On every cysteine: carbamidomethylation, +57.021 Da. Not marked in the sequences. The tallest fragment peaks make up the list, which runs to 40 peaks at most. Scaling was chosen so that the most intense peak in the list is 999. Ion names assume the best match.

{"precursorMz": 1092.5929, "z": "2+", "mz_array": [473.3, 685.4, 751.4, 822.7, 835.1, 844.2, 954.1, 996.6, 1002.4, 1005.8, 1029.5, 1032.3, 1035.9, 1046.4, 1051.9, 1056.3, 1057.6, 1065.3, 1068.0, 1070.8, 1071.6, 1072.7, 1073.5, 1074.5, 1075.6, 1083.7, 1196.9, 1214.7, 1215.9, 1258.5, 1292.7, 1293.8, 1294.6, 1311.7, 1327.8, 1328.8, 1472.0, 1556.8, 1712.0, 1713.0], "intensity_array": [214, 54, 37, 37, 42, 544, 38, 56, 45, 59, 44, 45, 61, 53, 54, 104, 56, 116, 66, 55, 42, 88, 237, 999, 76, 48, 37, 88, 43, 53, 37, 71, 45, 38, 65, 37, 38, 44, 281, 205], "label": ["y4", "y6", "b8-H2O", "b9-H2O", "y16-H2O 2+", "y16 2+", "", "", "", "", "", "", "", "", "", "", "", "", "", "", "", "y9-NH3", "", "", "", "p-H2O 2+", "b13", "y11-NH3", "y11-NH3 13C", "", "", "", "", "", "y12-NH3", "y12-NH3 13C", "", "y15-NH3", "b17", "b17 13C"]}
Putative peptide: [Acetyl]-AAVVDLSAALAATFRPDANIR
How sure: probable, 90%
PTMs: acetylation on the N-terminus | Chemical formula: C96H158N28O30 | Monoisotopic mass: 2183.1699 Da | Mass error: +0.6 ppm | From protein: Importin N-terminal domain-containing protein (CHLRE_01g034000v5, A0A2K3E702) | Residues: 2-22 | Neutral mass: 2183.171 Da | Stretches of unproven order: A1-D5, L6-T13, F14-R15, P16-D17, A18-R21

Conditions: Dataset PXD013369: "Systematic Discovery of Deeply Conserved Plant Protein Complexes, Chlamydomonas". organism=Chlamydomonas reinhardtii. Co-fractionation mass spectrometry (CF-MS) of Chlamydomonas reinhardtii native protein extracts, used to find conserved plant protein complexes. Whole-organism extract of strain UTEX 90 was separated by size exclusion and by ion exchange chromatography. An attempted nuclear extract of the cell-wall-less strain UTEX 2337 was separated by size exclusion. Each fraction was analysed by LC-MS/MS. The sample: run type: fraction series; strain: UTEX 2337 (cell wall-less); material: whole cells; extract: nuclear extract (CelLytic PN kit); method: size exclusion fractionation (BioSep-SEC-s4000), Orbitrap Fusion; fraction: 27. Proteins were subjected to digestion with trypsin. Fragment m/z values are accurate only to about 0.5.